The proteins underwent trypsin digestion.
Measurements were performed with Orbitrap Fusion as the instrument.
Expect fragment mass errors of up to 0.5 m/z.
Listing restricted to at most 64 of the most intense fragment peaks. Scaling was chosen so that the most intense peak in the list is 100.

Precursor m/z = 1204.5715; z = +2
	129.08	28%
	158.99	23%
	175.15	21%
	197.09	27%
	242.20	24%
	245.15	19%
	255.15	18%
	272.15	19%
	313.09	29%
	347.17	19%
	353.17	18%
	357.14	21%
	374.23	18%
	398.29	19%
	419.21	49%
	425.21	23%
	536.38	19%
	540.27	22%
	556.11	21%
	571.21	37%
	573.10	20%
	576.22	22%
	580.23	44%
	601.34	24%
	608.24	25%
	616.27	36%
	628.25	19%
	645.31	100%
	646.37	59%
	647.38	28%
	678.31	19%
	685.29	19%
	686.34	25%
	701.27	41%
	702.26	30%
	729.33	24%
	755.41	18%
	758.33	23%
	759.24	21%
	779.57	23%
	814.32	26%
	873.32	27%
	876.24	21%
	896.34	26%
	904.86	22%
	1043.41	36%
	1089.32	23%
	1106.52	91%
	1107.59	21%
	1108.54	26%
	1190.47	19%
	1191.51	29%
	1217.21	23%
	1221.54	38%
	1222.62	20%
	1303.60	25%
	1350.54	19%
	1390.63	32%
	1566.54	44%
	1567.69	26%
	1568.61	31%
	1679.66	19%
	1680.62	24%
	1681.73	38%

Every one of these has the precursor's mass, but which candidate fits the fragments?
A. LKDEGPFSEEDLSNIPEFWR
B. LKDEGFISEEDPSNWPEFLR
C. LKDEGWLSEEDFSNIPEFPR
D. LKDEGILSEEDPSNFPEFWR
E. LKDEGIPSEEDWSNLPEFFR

C, that is, LKDEGWLSEEDFSNIPEFPR.

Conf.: 0.99
Matched peaks: immonium W 158.99 | y1 175.15 | b2 242.20 | y2-17 255.15 | y2 272.15 | b3 357.14 | y3 419.21 | y5-17 628.25 | y5 645.31 | a6 701.27 | b6 729.33 | y6 758.33 | a7 814.32 | y9 1106.52 | y9 isotope 1107.59 | y10 1221.54 | y10 isotope 1222.62 | y11 1350.54 | y13 1566.54 | y13 isotope 1567.69 | y14 1679.66 | y14 isotope 1680.62